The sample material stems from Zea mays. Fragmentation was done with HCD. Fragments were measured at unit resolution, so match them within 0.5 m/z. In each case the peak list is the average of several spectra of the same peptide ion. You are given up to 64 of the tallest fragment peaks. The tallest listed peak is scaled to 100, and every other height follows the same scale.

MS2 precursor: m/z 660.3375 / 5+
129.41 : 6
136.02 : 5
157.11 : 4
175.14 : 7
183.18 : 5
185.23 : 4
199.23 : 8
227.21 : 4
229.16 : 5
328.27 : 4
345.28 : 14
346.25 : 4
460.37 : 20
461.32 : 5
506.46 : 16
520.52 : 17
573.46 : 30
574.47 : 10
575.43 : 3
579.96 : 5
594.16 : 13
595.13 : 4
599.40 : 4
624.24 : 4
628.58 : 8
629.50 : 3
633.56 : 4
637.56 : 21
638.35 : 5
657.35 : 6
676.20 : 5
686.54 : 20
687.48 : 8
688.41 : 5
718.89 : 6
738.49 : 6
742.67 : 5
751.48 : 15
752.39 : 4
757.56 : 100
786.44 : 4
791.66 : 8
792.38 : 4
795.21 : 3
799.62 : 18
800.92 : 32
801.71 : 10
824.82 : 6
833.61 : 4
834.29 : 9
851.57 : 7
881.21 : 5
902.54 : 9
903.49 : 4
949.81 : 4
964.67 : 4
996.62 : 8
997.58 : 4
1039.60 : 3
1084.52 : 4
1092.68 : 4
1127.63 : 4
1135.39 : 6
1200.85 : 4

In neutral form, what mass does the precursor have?
From (m/z − 1.00728) × 5 we get 3296.651 Da.

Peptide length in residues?
It contains 31 residues.

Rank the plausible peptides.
{"RPFGQTGTGHFSPIGGYHAGQDMVLILDVAR": "99%"}

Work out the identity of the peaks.
175.14,y(1)
345.28,y(3)
460.37,y(4)
573.46,y(5)
686.54,y(6)
799.62,y(7)
964.67,y(18)(2+)
902.54,b(9)
1039.60,b(10)
520.52,b(10)(2+)
594.16,b(11)(2+)
881.21,b(17)(2+)
949.81,b(18)(2+)
1200.85,b(23)(2+)
800.92,b(23)(3+)
328.27,y(3)-NH3
461.32,y(4) isotope
574.47,y(5) isotope
903.49,b(9) isotope

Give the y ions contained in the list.
y1, y3, y4, y5, y6, y7 and y18.